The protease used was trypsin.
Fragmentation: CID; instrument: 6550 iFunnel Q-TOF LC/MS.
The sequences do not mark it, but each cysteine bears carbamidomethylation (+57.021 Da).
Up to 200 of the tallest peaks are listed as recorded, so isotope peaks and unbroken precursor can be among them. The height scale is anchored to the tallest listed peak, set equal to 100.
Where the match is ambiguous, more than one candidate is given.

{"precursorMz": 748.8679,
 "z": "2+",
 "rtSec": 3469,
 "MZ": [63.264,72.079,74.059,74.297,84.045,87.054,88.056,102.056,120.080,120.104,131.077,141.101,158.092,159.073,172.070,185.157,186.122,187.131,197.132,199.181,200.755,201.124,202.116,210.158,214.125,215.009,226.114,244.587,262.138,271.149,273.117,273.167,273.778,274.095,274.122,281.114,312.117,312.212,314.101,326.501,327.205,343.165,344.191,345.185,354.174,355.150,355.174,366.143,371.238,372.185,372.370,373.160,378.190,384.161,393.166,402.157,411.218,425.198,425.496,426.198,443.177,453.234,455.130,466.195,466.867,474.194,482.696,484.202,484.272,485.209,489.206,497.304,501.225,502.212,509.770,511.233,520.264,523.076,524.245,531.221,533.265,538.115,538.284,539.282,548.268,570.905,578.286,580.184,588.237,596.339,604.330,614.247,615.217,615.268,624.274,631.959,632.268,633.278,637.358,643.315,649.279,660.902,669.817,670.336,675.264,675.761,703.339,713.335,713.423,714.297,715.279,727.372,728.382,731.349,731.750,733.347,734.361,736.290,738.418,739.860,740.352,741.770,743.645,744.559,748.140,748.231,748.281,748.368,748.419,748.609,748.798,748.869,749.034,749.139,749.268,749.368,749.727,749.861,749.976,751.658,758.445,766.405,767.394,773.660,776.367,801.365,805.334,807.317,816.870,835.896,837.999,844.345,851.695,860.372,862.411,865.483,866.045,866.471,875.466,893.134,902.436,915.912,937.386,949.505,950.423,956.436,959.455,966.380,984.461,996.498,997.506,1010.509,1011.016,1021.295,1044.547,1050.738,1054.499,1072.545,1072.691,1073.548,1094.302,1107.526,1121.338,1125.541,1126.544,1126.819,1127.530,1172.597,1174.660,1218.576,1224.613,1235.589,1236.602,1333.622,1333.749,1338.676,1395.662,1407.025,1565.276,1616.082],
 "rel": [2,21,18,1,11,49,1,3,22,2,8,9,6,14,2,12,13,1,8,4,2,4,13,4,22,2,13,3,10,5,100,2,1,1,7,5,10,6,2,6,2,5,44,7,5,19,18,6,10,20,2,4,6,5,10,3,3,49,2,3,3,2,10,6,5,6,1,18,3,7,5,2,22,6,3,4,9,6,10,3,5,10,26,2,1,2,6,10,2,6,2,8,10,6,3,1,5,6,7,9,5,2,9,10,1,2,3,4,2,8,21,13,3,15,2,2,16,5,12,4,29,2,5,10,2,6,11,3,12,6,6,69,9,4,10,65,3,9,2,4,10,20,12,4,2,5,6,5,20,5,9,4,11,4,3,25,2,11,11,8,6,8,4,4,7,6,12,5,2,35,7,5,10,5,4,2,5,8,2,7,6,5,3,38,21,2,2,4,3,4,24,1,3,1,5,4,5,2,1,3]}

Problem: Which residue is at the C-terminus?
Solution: It is lysine (K).

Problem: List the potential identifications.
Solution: TGNVEMVEVIYDK
Confidence: 99%
Could also be: none close

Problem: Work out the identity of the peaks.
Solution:
ion	m/z
y2 +DK	262.138
y3 +Y	425.198
y4 +I	538.284
y5 +V	637.358
y6 +E	766.405
y7 +V	865.483
y8 +M	996.498
y9 +E	1125.541
y10 +V	1224.613
y11 +N	1338.676
y11^2	669.817
y12 +G	1395.662
b2 +TG	159.073
b3 +N	273.117
b4 +V	372.185
b5 +E	501.225
b6 +M	632.268
b7 +V	731.349
b8 +E	860.372
b9 +V	959.455
b10 +I	1072.545
b11 +Y	1235.589
y4-H2O	520.264
y9-H2O	1107.526
b4-H2O	354.174
b5-NH3	484.202
b6-H2O	614.247
b7-H2O	713.335
b7-NH3	714.297
b10-H2O	1054.499
b11-NH3	1218.576
a1	74.059
a4	344.191
a7	703.339
precursor-H2O^2	739.860
precursor-NH3^2	740.352
precursor^2	748.869
internal GN	172.070
immonium V	72.079
immonium E-H2O	84.045
immonium N	87.054
immonium N isotope	88.056
y3 isotope	426.198
b5-NH3 isotope	485.209
y8 isotope	997.506
b10 isotope	1073.548
y9 isotope	1126.544

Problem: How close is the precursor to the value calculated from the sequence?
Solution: By calculation the m/z is 748.8687, which means an error of -1.1 ppm.

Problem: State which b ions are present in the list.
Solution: b2, b3, b4, b5, b6, b7, b8, b9, b10 and b11.

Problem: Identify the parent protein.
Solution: 29 kDa ribonucleoprotein B (L484_024380, W9S7Q1, Morus notabilis), residues 125 to 137.

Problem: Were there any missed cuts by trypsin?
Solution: None present.